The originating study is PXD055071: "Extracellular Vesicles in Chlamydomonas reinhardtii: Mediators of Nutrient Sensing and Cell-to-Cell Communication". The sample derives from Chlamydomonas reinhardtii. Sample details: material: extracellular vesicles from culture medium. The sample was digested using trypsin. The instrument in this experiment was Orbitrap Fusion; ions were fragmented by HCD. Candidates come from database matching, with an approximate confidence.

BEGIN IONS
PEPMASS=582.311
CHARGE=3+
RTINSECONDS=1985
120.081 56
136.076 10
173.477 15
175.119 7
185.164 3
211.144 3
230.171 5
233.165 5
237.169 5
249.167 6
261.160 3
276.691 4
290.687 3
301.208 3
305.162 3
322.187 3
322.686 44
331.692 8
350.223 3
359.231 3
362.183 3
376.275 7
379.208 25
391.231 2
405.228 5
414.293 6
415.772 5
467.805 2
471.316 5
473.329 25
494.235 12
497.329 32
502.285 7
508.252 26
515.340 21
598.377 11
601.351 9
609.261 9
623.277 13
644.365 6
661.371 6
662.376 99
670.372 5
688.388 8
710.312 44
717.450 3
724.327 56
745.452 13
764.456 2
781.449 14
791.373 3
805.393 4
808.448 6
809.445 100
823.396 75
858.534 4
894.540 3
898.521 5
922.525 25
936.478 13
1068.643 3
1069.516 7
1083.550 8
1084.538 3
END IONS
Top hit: [TMT6plex]-ALTM[Oxidation]FLVTDEGFR
How sure: 99%
Next best: -
Mods: a TMT 6/10/11-plex tag on the N-terminus and oxidation on M4; Elemental formula: C76[13C]4H126N17[15N]O23S; Share of listed intensity explained: 67%; Protein match: FAS1 domain-containing protein (CHLRE_09g393450v5, A0A2K3DDB9); Position in protein: 61-73; Precursor neutral mass: 1743.911 Da; Order not fixed by the main ion series: none
Assignments:
120.08,imm(F)
175.12,y1
230.17,whole tag
233.17,internal-FL-CO
261.16,internal-FL
301.21,b1
305.16,y2-NH3
322.19,y2
362.18,y3-NH3
379.21,y3
414.29,b2
497.33,b3-H2O
508.25,y4
515.34,b3
598.38,b4-CH4SO
623.28,y5
644.37,b4-H2O
662.38,b4
724.33,y6
781.45,a5
805.39,y7-H2O
809.45,b5
823.40,y7
858.53,b6-CH4SO
894.54,a6
922.53,b6
936.48,y8
1083.55,y9